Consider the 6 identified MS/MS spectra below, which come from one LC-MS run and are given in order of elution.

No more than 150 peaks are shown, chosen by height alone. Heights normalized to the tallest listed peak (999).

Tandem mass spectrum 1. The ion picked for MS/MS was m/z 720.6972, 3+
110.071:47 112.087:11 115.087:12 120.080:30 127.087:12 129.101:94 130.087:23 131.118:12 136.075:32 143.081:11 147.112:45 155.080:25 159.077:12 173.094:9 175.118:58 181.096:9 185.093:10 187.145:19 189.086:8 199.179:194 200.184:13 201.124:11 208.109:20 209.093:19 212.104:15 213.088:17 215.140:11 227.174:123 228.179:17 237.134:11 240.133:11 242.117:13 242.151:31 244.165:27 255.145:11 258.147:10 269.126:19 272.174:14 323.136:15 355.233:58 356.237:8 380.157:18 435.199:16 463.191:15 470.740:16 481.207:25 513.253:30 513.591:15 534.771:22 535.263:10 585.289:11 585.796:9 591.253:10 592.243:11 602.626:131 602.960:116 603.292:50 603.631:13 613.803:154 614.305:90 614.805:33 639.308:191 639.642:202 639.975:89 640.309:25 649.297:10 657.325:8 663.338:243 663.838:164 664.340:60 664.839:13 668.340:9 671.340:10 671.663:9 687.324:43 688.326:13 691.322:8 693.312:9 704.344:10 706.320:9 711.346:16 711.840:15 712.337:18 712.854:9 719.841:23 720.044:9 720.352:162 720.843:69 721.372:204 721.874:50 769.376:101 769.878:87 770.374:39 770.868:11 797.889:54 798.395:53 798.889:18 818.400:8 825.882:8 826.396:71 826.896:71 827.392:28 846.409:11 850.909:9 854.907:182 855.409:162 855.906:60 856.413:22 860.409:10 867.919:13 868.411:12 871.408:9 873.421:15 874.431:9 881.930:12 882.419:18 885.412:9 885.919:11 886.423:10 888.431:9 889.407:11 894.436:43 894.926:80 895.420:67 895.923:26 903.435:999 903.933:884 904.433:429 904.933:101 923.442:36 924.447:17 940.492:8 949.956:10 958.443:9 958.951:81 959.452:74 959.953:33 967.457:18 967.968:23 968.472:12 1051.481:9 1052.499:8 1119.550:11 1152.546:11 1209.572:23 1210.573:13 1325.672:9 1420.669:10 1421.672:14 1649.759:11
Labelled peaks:
- imm. R-NH3, 112.087
- int. PG-CO, 127.087
- int. PG, 155.080
- int. GT, 159.077
- y1, 175.118
- int. SP, 185.093
- a2, 199.179
- a2 M+1, 200.184
- int. PGG, 212.104
- int. PD, 213.088
- b2, 227.174
- b2 M+1, 228.179
- int. LQ, 242.151
- y2-NH3, 255.145
- y2, 272.174
- b3, 355.233
- b3 M+1, 356.237
- y8^2, 470.740
- y10^2, 534.771
- y11^2, 585.289
- y11^2 M+1, 585.796
- y19^3, 602.626
- y19^3 M+1, 602.960
- y19^3 M+2, 603.292
- y19^3 M+3, 603.631
- y12^2, 613.803
- y12^2 M+1, 614.305
- y12^2 M+2, 614.805
- y13^2, 663.338
- y13^2 M+1, 663.838
- y13^2 M+2, 664.340
- y13^2 M+3, 664.839
- y6, 687.324
- y6 M+1, 688.326
- y14-NH3^2, 712.337
- y15^2, 769.376
- y15^2 M+1, 769.878
- y15^2 M+2, 770.374
- y16^2, 797.889
- y16^2 M+1, 798.395
- b9-NH3, 818.400
- y17^2, 826.396
- y17^2 M+1, 826.896
- y17^2 M+2, 827.392
- y18^2, 854.907
- y18^2 M+1, 855.409
- y18^2 M+2, 855.906
- y18^2 M+3, 856.413
- y19-H2O^2, 894.436
- y19-NH3^2, 894.926
- y19-NH3^2 M+1, 895.420
- y19-NH3^2 M+2, 895.923
- y19^2, 903.435
- y19^2 M+1, 903.933
- y19^2 M+2, 904.433
- y19^2 M+3, 904.933
- y8-NH3, 923.442
- y8-NH3 M+1, 924.447
- y20-NH3^2, 958.951
- y20-NH3^2 M+1, 959.452
- y20-NH3^2 M+2, 959.953
- y20^2, 967.457
- y11-NH3, 1152.546
- y12-NH3, 1209.572
- y12-NH3 M+1, 1210.573
- y13, 1325.672
Best hit: LLQPGGGPDVGTGAPRPGC[+71.0371]SPR
Match confidence: probable, 90%
Organism: Homo sapiens

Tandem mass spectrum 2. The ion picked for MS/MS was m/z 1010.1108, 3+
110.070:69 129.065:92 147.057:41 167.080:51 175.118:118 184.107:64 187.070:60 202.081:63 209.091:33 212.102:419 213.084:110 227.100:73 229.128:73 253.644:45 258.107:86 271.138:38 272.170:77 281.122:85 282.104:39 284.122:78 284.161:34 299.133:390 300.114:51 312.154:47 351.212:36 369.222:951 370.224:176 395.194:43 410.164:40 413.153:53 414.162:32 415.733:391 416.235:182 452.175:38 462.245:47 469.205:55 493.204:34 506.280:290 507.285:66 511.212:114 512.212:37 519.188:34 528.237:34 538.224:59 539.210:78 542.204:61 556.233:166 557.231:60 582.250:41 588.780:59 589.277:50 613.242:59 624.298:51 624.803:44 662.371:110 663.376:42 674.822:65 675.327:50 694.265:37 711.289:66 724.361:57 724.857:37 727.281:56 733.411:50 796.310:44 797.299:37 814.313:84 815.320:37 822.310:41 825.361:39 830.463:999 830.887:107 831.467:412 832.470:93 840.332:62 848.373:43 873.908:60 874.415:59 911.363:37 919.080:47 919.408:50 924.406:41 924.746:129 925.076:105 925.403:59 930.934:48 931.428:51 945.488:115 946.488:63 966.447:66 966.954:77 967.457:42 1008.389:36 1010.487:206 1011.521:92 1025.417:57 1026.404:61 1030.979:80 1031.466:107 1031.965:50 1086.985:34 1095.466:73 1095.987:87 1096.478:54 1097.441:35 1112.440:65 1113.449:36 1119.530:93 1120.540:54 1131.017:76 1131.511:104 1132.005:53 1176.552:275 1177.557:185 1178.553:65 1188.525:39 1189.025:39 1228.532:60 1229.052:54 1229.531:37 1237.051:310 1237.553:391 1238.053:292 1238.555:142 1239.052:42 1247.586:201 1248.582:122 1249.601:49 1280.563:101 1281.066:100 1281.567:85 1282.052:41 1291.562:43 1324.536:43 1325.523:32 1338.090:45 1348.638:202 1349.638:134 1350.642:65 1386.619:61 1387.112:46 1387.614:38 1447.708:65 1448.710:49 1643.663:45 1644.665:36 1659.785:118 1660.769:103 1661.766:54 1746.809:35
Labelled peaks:
- imm. H, 110.070
- b2, 129.065
- y1, 175.118
- int. PN-CO, 184.107
- int. GE, 187.070
- int. NS, 202.081
- int. EP-H2O, 209.091
- int. PN, 212.102
- int. PD, 213.084
- int. EP, 227.100
- y4^2, 253.644
- b3, 258.107
- y2, 272.170
- int. PNS-H2O, 281.122
- int. GEP, 284.122
- int. PNS, 299.133
- int. PDV, 312.154
- y3-H2O, 351.212
- y3, 369.222
- y3 M+1, 370.224
- int. NSPD, 414.162
- y8^2, 415.733
- y8^2 M+1, 416.235
- b5-NH3, 452.175
- int. PAGVH, 462.245
- b5, 469.205
- y4, 506.280
- y4 M+1, 507.285
- int. PNSPD, 511.212
- int. PNSPD M+1, 512.212
- a6, 528.237
- b6-H2O, 538.224
- b6-NH3, 539.210
- int. PDAEE, 542.204
- b6, 556.233
- b6 M+1, 557.231
- int. PNSPDA, 582.250
- y11^2, 588.780
- y11^2 M+1, 589.277
- int. PDAEEA, 613.242
- y12^2, 624.298
- y12^2 M+1, 624.803
- y6, 662.371
- y6 M+1, 663.376
- y13^2, 674.822
- y13^2 M+1, 675.327
- y14^2, 724.361
- y14^2 M+1, 724.857
- y7, 733.411
- y8, 830.463
- y8 M+1, 831.467
- y8 M+2, 832.470
- y17^2, 873.908
- y17^2 M+1, 874.415
- y27^3, 924.406
- y27^3 M+1, 924.746
- y27^3 M+2, 925.076
- y27^3 M+3, 925.403
- y18^2, 930.934
- y18^2 M+1, 931.428
- y9, 945.488
- y9 M+1, 946.488
- y19^2, 966.447
- y19^2 M+1, 966.954
- y19^2 M+2, 967.457
- y20^2, 1030.979
- y21-NH3^2, 1086.985
- b11, 1097.441
- y10, 1119.530
- y10 M+1, 1120.540
- y22^2, 1131.017
- y22^2 M+1, 1131.511
- y22^2 M+2, 1132.005
- y11, 1176.552
- y11 M+1, 1177.557
- y11 M+2, 1178.553
- y23^2, 1188.525
- y23^2 M+1, 1189.025
- y24-NH3^2, 1228.532
- y24^2, 1237.051
- y24^2 M+1, 1237.553
- y24^2 M+2, 1238.053
- y24^2 M+3, 1238.555
- y12, 1247.586
- y12 M+1, 1248.582
- y25^2, 1280.563
- y25^2 M+1, 1281.066
- y25^2 M+2, 1281.567
- y13, 1348.638
- y13 M+1, 1349.638
- y13 M+2, 1350.642
- y14, 1447.708
- y14 M+1, 1448.710
- y16, 1659.785
- y17, 1746.809
Best hit: AGEPNSPDAEEANSPDVTAGC[+71.0371]DPAGVHPPR
Match confidence: probable, 90%
Organism: Homo sapiens

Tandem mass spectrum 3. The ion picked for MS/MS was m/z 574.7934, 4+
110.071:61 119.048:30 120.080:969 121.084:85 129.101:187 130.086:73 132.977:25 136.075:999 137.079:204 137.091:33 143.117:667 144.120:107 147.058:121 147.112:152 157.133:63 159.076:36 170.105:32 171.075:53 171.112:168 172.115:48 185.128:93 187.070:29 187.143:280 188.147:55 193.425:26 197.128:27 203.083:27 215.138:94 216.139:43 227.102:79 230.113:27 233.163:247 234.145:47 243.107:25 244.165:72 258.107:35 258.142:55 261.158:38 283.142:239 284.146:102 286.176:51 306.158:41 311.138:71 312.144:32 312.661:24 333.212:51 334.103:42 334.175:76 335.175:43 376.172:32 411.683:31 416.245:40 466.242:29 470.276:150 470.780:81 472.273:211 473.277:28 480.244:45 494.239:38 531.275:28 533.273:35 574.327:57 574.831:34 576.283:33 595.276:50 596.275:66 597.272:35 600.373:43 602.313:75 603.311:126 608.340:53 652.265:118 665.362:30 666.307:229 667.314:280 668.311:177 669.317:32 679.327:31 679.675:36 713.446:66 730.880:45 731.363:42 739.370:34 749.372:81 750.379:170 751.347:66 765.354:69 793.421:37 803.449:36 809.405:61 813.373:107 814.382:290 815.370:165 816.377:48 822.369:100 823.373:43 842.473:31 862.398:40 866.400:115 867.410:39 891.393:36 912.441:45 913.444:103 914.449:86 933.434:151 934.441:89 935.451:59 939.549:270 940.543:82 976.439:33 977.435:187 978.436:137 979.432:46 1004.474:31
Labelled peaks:
- imm. H, 110.071
- imm. F, 120.080
- imm. F M+1, 121.084
- y1-H2O, 129.101
- y1-NH3, 130.086
- y1, 147.112
- a2, 233.163
- y2-H2O, 258.142
- b2, 261.158
- y8^2, 470.276
- y8^2 M+1, 470.780
- y4, 472.273
- y4 M+1, 473.277
- y5, 600.373
- y6, 713.446
- y8, 939.549
Best hit: FLNEHLQEAC[+71.0371]TPELKPVEK
Match confidence: probable, 90%
Organism: Homo sapiens
Probably co-isolated: GIYFADM(ox)VSK, charge 2, m/z 573.78; its peaks: b2 171.112, y2 234.145, y3 333.212, b3 334.175, y4 480.244, y5 595.276, y6 666.307, y7 813.373, y8 976.439

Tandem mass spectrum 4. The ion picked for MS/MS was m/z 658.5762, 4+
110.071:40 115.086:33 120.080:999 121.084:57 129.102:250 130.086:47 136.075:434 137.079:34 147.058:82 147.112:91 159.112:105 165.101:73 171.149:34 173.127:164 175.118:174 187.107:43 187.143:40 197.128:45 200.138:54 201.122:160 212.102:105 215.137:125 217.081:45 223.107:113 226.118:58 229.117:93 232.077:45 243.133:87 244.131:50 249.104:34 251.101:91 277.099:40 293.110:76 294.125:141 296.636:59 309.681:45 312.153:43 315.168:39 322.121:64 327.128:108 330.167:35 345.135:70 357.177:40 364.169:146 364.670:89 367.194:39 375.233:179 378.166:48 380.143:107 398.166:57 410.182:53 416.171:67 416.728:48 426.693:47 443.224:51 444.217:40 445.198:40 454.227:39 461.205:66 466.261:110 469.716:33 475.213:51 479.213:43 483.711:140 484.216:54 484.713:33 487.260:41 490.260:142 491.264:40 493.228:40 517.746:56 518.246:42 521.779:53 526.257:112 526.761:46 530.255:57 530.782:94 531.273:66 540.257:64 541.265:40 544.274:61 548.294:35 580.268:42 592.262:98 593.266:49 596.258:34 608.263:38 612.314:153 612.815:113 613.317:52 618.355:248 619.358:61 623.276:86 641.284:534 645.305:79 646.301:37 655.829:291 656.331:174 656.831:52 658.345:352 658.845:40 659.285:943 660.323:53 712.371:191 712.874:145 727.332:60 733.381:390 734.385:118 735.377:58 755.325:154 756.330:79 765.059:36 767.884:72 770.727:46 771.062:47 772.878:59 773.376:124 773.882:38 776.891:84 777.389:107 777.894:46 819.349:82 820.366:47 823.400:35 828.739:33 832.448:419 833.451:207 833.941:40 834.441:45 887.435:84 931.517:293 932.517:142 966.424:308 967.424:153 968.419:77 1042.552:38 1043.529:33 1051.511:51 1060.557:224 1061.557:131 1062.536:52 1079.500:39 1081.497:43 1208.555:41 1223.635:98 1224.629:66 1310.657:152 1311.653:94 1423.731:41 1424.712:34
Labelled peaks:
- imm. F, 120.080
- imm. F M+1, 121.084
- imm. Y, 136.075
- imm. Y M+1, 137.079
- int. LS-CO, 173.127
- y1, 175.118
- int. LS, 201.122
- int. PN, 212.102
- int. IE-CO, 215.137
- int. SY-CO, 223.107
- int. EV, 229.117
- int. IE, 243.133
- int. SY, 251.101
- int. YE, 293.110
- a2, 294.125
- b4^2, 296.636
- y5^2, 309.681
- int. ELS-H2O, 312.153
- b2, 322.121
- int. ELS, 330.167
- int. NIE, 357.177
- y6^2, 367.194
- y3, 375.233
- b5^2, 378.166
- int. SYE, 380.143
- y7^2, 416.728
- b6^2, 426.693
- int. C[+71.0371]NR, 445.198
- int. PNIE, 454.227
- y8^2, 466.261
- int. SYEV, 479.213
- b7^2, 483.711
- b7^2 M+1, 484.216
- b7^2 M+2, 484.713
- y4, 490.260
- y4 M+1, 491.264
- int. ELSY, 493.228
- y9-H2O^2, 521.779
- y9^2, 530.782
- b8^2, 540.257
- b4, 592.262
- b4 M+1, 593.266
- b9-NH3^2, 596.258
- y10^2, 612.314
- y10^2 M+1, 612.815
- y10^2 M+2, 613.317
- y5, 618.355
- y5 M+1, 619.358
- y11^2, 655.829
- y11^2 M+1, 656.331
- y11^2 M+2, 656.831
- y12^2, 712.371
- y12^2 M+1, 712.874
- a5, 727.332
- y6, 733.381
- y6 M+1, 734.385
- b5, 755.325
- b5 M+1, 756.330
- y13-H2O^2, 767.884
- y19^3, 770.727
- y19^3 M+1, 771.062
- y13^2, 776.891
- y13^2 M+1, 777.389
- y13^2 M+2, 777.894
- y20^3, 828.739
- y7, 832.448
- y7 M+1, 833.451
- y8, 931.517
- y8 M+1, 932.517
- b7, 966.424
- b7 M+1, 967.424
- y9-H2O, 1042.552
- y9-NH3, 1043.529
- a8, 1051.511
- y9, 1060.557
- y9 M+1, 1061.557
- b8, 1079.500
- b9, 1208.555
- y10, 1223.635
- y10 M+1, 1224.629
- y11, 1310.657
- y11 M+1, 1311.653
- y12, 1423.731
Best hit: FC[+71.0371]NRYPNIELSYEVVDKDSIR
Match confidence: probable, 90%
Organism: Homo sapiens

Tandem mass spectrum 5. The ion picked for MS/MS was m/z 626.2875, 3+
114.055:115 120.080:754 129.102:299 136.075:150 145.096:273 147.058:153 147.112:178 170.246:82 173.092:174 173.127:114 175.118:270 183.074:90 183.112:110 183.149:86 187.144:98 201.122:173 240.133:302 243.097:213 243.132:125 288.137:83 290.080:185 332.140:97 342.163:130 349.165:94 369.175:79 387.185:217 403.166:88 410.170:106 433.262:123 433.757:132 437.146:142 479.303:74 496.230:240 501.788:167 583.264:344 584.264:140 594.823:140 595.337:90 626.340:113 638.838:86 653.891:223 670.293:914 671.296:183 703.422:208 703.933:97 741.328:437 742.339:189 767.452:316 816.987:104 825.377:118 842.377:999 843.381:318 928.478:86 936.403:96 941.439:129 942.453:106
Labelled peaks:
- imm. F, 120.080
- int. TA-CO, 145.096
- int. TA, 173.092
- int. SL-CO, 173.127
- y1, 175.118
- int. SL-H2O, 183.112
- int. SL, 201.122
- b3-H2O, 240.133
- int. LE, 243.132
- int. LC[+71.0371], 288.137
- int. C[+71.0371]D, 290.080
- y2-NH3, 332.140
- y2, 349.165
- b4-H2O, 369.175
- b4, 387.185
- int. C[+71.0371]DF, 437.146
- y3, 496.230
- y4, 583.264
- y4 M+1, 584.264
- y5, 670.293
- y5 M+1, 671.296
- y6, 741.328
- y7, 842.377
- y7 M+1, 843.381
- b8, 936.403
- y8, 941.439
Best hit: GSLELC[+71.0371]DFVTASSFC[+71.0371]R
Match confidence: probable, 90%
Organism: Homo sapiens

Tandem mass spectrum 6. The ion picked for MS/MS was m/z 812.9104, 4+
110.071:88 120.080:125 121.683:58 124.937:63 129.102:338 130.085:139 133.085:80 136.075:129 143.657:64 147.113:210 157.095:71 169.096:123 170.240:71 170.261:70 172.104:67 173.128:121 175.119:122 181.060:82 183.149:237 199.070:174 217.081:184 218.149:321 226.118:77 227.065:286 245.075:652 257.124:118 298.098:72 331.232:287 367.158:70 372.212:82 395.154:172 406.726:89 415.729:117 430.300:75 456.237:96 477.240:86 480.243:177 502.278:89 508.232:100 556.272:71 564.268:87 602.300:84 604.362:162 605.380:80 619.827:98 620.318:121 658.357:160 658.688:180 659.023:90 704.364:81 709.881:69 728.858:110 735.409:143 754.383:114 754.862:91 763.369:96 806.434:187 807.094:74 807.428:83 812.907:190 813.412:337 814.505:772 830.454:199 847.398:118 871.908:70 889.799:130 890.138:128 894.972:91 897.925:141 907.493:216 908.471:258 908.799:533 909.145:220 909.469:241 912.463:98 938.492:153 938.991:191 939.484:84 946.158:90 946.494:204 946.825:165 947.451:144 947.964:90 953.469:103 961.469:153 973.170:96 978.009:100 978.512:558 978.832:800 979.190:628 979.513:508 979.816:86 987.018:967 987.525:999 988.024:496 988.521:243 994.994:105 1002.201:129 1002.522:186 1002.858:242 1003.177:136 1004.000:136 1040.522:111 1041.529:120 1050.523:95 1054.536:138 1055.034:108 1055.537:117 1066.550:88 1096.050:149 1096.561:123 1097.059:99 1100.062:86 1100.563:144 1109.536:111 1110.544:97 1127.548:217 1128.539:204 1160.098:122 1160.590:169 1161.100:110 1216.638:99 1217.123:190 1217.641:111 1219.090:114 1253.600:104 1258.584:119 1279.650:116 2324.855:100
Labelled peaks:
- imm. H, 110.071
- y1-H2O, 129.102
- y1-NH3, 130.085
- y1, 147.113
- int. AP, 169.096
- a2, 217.081
- y2, 218.149
- b2-H2O, 227.065
- b2, 245.075
- b3-H2O, 298.098
- y3, 331.232
- b4-H2O, 395.154
- y4, 430.300
- y10-NH3^2, 502.278
- b5-H2O, 508.232
- b11-H2O^2, 564.268
- y6, 604.362
- y18^3, 658.357
- y18^3 M+1, 658.688
- y18^3 M+2, 659.023
- y13^2, 709.881
- y7, 735.409
- y8, 806.434
- prec^4, 812.907
- y15^2, 830.454
- y16^2, 894.972
- y9, 907.493
- y25^3, 908.471
- y25^3 M+1, 908.799
- b9-H2O, 912.463
- y17^2, 938.492
- y17^2 M+1, 938.991
- y26^3, 946.158
- y26^3 M+1, 946.494
- y26^3 M+2, 946.825
- y18-H2O^2, 978.009
- y27^3, 978.512
- y18^2, 987.018
- y18^2 M+1, 987.525
- y18^2 M+2, 988.024
- y18^2 M+3, 988.521
- y28^3, 1002.201
- y29^3, 1040.522
- y20^2, 1096.050
- y20^2 M+1, 1096.561
- y20^2 M+2, 1097.059
- b11-H2O, 1127.548
- y21^2, 1160.098
- y21^2 M+1, 1160.590
- y21^2 M+2, 1161.100
- y22^2, 1216.638
- b12-H2O, 1258.584
Best hit: EDAPIGPHLQSMPSEQIRNQLTAMSSVLAK
Match confidence: secure, 99%
Formula: C138H230N40O46S2; Organism: Homo sapiens

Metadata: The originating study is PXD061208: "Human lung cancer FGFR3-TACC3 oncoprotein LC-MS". Sample species: Homo sapiens. RIPA lysis, anti-FLAG M2 bead immunoprecipitation, FASP trypsin digestion; nanoLC (C18, 60 min gradient) on Orbitrap Exploris 480 with FAIMS (-40/-60 V), DDA HCD, label-free. The sample: strain: A549; material: cell lysate immunoprecipitate; extract: anti-FLAG immunoprecipitation. For digestion, trypsin was used. The fragmentation method was HCD, and the measurements were made on Orbitrap Exploris 480.